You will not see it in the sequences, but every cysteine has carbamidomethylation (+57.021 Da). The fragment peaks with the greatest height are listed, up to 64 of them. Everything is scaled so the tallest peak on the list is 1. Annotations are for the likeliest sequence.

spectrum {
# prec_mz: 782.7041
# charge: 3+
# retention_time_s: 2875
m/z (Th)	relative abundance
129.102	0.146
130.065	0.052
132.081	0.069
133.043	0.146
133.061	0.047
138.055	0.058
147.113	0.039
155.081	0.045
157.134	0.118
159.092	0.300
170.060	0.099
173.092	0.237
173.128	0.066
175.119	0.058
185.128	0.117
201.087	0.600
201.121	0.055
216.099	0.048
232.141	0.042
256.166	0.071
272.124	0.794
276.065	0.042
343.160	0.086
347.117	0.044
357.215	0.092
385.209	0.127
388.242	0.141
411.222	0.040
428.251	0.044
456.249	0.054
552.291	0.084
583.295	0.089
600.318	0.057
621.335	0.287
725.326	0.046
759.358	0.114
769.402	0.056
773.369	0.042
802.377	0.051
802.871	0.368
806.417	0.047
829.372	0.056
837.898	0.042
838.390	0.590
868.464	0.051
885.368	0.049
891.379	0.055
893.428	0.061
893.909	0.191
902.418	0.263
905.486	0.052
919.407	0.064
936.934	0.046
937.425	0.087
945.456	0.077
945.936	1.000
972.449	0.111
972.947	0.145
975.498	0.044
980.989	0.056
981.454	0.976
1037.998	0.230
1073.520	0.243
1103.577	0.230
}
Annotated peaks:
175.119: y1 +R
232.141: y2 +G
388.242: y3 +R
600.318: y5 +PD
759.358: y13++
802.871: y14++ +S
838.390: y15++ +A
902.418: y16++ +Q
945.936: y17++ +S
981.454: y18++ +A
1037.998: y19++ +L
1073.520: y20++ +A
201.087: b2 +AE
272.124: b3 +A
385.209: b4 +L
456.249: b5 +A
583.295: y5-NH3
769.402: y7-NH3
868.464: y8-NH3
893.909: y16-NH3++
936.934: y17-H2O++
937.425: y17-NH3++
972.449: y18-H2O++
972.947: y18-NH3++
173.092: a2
357.215: a4
428.251: a5
157.134: internal AL-CO
185.128: internal AL
216.099: internal SQ
256.166: internal ALA
276.065: internal CD
133.043: immonium C(cam)
Matches:
- AEALASQASCDN(deam)EIVSVPDRGR 60%
- AEALASQ(deam)ASCDNEIVSVPDRGR 10%
Observed mass: 2345.090 Da

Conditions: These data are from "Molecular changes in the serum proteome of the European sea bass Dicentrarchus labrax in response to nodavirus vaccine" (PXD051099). Organism(s): Dicentrarchus labrax. Sample conditions: material: blood serum. The proteins underwent trypsin digestion. Instrument of acquisition: Orbitrap Exploris 480.